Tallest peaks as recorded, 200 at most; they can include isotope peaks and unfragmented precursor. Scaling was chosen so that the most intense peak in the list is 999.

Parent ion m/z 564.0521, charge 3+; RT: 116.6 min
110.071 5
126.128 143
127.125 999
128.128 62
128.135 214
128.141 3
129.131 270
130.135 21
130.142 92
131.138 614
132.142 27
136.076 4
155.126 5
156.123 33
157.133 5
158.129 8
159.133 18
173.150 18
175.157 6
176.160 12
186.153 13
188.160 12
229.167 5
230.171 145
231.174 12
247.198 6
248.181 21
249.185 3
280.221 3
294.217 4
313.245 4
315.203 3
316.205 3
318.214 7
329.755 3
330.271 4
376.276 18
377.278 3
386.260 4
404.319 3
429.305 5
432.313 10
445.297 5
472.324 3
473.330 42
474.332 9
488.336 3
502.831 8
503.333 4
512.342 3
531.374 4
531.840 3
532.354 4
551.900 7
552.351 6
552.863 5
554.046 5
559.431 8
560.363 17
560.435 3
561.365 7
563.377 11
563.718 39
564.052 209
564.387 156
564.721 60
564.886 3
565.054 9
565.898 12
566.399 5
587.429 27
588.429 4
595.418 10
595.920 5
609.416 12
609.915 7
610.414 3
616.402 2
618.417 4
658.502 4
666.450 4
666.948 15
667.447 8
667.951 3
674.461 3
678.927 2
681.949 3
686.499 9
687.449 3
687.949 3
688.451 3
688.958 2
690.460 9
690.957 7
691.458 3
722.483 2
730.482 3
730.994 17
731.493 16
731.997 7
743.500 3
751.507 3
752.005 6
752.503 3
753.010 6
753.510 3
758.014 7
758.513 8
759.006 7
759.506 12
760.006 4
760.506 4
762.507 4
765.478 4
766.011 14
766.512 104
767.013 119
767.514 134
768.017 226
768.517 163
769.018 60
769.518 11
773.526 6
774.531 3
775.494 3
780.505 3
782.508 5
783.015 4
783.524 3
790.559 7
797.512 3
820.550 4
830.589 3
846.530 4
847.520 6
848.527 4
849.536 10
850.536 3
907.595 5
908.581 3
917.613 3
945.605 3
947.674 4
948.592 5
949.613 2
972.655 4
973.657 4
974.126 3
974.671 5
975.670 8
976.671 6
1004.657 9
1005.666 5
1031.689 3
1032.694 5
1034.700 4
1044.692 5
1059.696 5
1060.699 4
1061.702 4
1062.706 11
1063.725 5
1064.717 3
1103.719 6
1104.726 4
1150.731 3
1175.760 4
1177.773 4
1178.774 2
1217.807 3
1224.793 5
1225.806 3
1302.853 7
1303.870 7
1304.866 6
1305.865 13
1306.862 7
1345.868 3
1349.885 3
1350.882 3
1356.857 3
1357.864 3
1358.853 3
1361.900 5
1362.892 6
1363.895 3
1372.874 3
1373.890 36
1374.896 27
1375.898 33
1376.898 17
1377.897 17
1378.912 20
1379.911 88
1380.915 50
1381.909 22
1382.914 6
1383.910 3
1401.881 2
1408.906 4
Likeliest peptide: [TMT6plex]-K[TMT6plex]VSK[TMT6plex]SPK[TMT6plex] (probable, 90%)
Elemental formula: C66[13C]16H144N14[15N]4O18
Theoretical neutral mass: 1689.1324 Da
Mass error: +1.2 ppm
Intensity explained: 63%
Cleavages seen: 6 of 6
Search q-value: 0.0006
From protein: Histone H1.3 (H1-3, P43277)
Species: Mus musculus
Fragment ions: reporter (126.128), reporter (127.125), reporter (128.128), reporter (128.135), reporter (128.141), reporter (129.131), reporter (130.135), reporter (130.142), reporter (131.138), reporter iso1 (132.142), whole tag (230.171), whole tag iso1 (231.174), b1^2 (294.217), y1 (376.276), y1 iso1 (377.278), y2 (473.330), y2 iso1 (474.332), y5^2 (502.831), y5^2 iso1 (503.333), a1 (559.431), y3 (560.363), a1 iso1 (560.435), y3 iso1 (561.365), precursor^3 (564.052), precursor^3 iso1 (564.387), precursor^3 iso2 (564.721), precursor^3 iso3 (565.054), b4^2 (565.898), b4^2 iso1 (566.399), b1 (587.429), b1 iso1 (588.429), b5^2 (609.416), b5^2 iso1 (609.915), b5^2 iso2 (610.414), a2 (658.502), b2 (686.499), b3 (773.526), b3 iso1 (774.531), y4 (917.613), y5 (1004.657), y5 iso1 (1005.666), y6 (1103.719), y6 iso1 (1104.726), b5 (1217.807)

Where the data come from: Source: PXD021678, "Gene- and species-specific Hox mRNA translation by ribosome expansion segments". Taxon: Mus musculus. The study asks how a stem-loop in the 5' UTR of mouse Hoxa9 mRNA recruits ribosomes through rRNA expansion segment ES9S. RNA-protein complexes were pulled down with 4xS1m-aptamer fusion RNAs (Hoxa9 elements P3 and P4 in C3H/10T1/2 cell lysate; Hoxa9 IRES180 and an unrelated viral IRES in E11.5 embryo lysate) against an aptamer-only control, and quantified by TMT 6plex. Experimental condition: strain: C3H/10T1/2; material: cell lysate; extract: 4xS1m aptamer RNA pulldown, RNase A eluate. The peptides come from proteins digested with trypsin. Fragment spectra were generated by HCD and measured on LTQ Orbitrap Elite.